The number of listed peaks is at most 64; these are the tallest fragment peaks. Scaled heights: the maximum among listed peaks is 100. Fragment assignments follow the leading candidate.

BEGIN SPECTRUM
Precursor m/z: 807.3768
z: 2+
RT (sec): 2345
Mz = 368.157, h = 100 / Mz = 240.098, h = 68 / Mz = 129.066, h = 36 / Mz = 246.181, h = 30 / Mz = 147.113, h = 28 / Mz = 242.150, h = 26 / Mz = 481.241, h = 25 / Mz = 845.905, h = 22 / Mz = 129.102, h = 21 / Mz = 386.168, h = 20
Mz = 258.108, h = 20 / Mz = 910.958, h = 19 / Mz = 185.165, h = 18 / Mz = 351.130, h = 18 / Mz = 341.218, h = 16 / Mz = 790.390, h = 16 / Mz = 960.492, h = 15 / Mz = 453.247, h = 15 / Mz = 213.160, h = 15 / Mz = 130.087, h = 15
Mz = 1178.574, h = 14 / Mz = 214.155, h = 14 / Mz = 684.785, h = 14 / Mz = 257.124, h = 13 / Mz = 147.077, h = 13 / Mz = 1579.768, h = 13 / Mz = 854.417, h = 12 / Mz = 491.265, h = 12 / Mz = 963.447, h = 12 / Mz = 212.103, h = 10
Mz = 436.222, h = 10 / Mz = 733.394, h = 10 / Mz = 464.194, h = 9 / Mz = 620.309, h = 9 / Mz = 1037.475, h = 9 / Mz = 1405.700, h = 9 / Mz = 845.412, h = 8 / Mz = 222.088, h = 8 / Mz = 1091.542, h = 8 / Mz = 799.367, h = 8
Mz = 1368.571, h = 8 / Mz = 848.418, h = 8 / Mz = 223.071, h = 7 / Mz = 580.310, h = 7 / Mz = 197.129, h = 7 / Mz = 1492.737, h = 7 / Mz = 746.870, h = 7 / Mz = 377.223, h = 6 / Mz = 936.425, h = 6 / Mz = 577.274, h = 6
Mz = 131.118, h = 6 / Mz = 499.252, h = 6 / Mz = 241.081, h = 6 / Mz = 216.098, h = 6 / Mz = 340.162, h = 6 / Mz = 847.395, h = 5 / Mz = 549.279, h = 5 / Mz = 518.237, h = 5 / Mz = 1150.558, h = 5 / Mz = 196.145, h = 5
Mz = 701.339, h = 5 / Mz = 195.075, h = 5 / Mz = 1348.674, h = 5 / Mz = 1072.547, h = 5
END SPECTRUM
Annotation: y1 = 147.11, y2 = 246.18, y7 = 799.37, y8 = 936.43, y9 = 1037.48, y10 = 1150.56, y13²⁺ = 701.34, b5 = 464.19, b6 = 577.27, b10²⁺ = 518.24, b13 = 1368.57, b13²⁺ = 684.79, y1-H2O = 129.10, y1-NH3 = 130.09, b2-H2O = 195.08, a6 = 549.28
Best match: PDGGHLTHGYMSDVK (almost certain, 99%)
Theoretical neutral mass: 1612.7304 Da; Bonds covered: 8 of 14; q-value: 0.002; Precursor neutral mass: 1612.739 Da; Residues whose order the peaks leave open: P1-D2, G3-H5, G9-Y10, M11-D13

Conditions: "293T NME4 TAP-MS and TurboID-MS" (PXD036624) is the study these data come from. Sample species: Homo sapiens. The sample: strain: HEK293T; material: cells; treatment: bait: NME4. Protein cleavage by trypsin. Instrument = Q Exactive HF; fragmentation = HCD.